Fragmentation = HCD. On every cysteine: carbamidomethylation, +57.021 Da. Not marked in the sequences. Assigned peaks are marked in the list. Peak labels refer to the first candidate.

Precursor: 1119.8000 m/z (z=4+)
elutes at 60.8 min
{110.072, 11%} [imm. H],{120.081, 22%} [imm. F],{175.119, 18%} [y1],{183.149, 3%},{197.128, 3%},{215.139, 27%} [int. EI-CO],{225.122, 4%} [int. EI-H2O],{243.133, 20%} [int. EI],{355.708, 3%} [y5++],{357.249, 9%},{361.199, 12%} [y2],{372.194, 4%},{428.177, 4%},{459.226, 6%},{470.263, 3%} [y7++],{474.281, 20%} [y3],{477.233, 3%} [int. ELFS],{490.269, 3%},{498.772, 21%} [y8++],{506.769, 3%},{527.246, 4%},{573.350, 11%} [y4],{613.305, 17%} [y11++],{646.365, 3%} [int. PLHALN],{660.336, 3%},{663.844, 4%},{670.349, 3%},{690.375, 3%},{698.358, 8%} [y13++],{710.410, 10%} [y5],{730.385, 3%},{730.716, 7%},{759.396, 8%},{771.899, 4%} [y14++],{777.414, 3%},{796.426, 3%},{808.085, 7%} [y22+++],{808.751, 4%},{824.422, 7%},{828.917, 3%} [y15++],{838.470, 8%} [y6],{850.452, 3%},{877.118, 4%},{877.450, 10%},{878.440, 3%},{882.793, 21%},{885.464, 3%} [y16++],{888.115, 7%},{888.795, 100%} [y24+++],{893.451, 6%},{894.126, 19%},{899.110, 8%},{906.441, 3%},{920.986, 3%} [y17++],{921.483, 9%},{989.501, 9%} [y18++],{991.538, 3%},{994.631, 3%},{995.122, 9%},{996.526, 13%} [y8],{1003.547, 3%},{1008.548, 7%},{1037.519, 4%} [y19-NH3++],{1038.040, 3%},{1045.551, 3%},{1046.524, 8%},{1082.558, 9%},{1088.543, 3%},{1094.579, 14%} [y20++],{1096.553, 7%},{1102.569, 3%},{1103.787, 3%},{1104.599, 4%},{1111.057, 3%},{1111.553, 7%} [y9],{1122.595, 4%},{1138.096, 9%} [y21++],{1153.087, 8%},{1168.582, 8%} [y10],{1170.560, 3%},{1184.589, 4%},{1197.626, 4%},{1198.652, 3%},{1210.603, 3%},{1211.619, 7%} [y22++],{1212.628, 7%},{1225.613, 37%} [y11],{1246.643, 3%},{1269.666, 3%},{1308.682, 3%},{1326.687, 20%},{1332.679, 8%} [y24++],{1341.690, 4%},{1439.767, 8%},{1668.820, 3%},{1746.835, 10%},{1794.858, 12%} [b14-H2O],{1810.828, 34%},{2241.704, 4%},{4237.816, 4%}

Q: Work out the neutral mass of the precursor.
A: Computed: 4475.171 Da. Method: (m/z − 1.00728) × 4.

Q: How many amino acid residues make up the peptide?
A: It contains 38 residues.

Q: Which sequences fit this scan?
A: DSLVQLM[+15.9949]HQCEIWRELFSPLHALNFGIGGDGTQHVLWR (prob. 90%)

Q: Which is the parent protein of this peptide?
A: Platelet-activating factor acetylhydrolase IB subunit alpha1 (PAFAH1B3, Q15102), residues 46 to 83.

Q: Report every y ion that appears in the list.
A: y1, y2, y3, y4, y5, y6, y7, y8, y9, y10, y11, y13, y14, y15, y16, y17, y18, y20, y21, y22 and y24.

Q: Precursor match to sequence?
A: theoretical_mz=1119.8087; error=-7.7 ppm.

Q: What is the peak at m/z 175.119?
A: The peak at m/z 175.119 is y1: the last residue (R), charge 1+.